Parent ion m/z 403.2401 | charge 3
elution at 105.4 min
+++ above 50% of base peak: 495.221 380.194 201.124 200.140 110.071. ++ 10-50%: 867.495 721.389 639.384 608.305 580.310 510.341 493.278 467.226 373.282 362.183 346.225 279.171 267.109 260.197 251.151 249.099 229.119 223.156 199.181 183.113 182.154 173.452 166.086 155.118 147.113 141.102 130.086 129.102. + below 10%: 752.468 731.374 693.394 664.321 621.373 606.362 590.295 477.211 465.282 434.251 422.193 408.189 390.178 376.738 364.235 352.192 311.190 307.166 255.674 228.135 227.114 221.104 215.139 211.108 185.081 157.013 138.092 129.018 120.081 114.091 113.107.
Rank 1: NIIDLEHLLK [0.99]
Mods: none; Calculated monoisotopic mass: 1206.6972 Da; Error: +1.0 ppm; Bonds covered: 8 of 9; Taxon: Fusobacterium nucleatum; Precursor neutral mass: 1206.698 Da; Order not shown by the fragments: N1-I2
Fragment annotation:
147.11 y1
260.20 y2
373.28 y3
510.34 y4
255.67 y4++
639.38 y5
752.47 y6
376.74 y6++
867.50 y7
434.25 y7++
228.14 b2
129.10 y1-H2O
130.09 y1-NH3
621.37 y5-H2O
311.19 y5-H2O++
211.11 b2-NH3
200.14 a2
362.18 int(LEH-H2O)
364.24 int(HLL)
380.19 int(LEH)
493.28 int(LEHL)
495.22 int(DLEH)
110.07 imm. H

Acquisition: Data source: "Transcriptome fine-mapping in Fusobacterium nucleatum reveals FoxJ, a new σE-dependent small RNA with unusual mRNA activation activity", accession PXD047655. Origin (species): Fusobacterium nucleatum subsp. nucleatum ATCC 23726. Experimental condition: strain: ATCC 23726; material: cells; genome: NZ_CP028109.1. Proteolysis was carried out with trypsin. Instrument: Orbitrap Fusion (fragmentation by HCD).